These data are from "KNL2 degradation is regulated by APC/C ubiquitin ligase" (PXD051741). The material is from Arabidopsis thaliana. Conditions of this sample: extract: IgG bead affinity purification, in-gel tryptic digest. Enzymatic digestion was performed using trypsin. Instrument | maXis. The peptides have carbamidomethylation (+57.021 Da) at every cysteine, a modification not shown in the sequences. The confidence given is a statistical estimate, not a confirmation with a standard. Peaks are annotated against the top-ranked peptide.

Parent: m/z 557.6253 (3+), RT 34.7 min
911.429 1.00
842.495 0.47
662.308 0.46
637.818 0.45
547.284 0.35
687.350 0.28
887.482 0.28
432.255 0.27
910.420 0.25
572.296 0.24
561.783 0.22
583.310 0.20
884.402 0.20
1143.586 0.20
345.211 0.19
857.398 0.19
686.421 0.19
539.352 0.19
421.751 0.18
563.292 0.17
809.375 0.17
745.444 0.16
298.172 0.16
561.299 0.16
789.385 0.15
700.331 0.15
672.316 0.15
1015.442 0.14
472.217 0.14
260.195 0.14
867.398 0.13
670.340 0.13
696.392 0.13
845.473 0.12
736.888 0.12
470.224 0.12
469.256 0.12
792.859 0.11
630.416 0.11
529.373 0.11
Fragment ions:
y2 260.195
y5 630.416
y6 745.444
y7 842.495
y7^2 421.751
y10 1143.586
y10^2 572.296
y11^2 637.818
y12^2 687.350
y13^2 736.888
b3 298.172
b7 700.331
y10-H2O^2 563.292
int(EPDK) 470.224
int(PDKEI) 583.310
int(PDKEIL) 696.392
What it could be:
* TPVVMGDEPDKEILK	secure
Modifications: none
Calculated mass: 1669.8597 Da
Precursor mass error: -3.3 ppm
Share of listed intensity explained: 38%
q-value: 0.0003
Precursor neutral mass: 1669.854 Da
Residues the ladder does not order: T1-P2, G6-D7, K11-I13, L14-K15